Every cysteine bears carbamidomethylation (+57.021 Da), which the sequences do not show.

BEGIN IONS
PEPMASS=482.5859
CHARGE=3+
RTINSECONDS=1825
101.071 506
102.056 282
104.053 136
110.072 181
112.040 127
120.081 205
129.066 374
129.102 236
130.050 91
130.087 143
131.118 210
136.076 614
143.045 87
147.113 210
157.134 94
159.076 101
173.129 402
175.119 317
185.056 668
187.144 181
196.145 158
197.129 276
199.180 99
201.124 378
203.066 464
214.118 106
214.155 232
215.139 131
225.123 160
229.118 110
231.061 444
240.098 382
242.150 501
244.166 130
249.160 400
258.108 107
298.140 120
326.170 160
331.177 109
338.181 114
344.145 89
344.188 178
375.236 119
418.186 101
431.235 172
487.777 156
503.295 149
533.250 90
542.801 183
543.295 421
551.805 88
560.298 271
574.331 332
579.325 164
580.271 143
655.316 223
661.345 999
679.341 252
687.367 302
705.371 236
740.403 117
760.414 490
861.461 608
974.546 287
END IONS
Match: DDLQLTVTCRPK, very strong, 99%
Modifications: only the fixed ones
Molecular formula: C60H104N18O21S
Calculated mass: 1444.7344 Da
Share of listed intensity explained: 38%
Bond coverage: 9 of 11
Residues whose order the peaks leave open: C9-R10
Fragment matches:
101.071: imm. Q
129.102: y1-18
130.087: y1-17
147.113: y1
203.066: a2
231.061: b2
244.166: y2
331.177: y5^2+
344.145: b3
418.186: internal TCR
431.235: y7^2+
487.777: y8^2+
542.801: y9-18^2+
543.295: y9-17^2+
551.805: y9^2+
560.298: y4
661.345: y5
760.414: y6
861.461: y7
974.546: y8

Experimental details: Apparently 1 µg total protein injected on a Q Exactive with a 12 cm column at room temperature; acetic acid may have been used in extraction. For digestion, trypsin was used. Method used for fragmentation: HCD.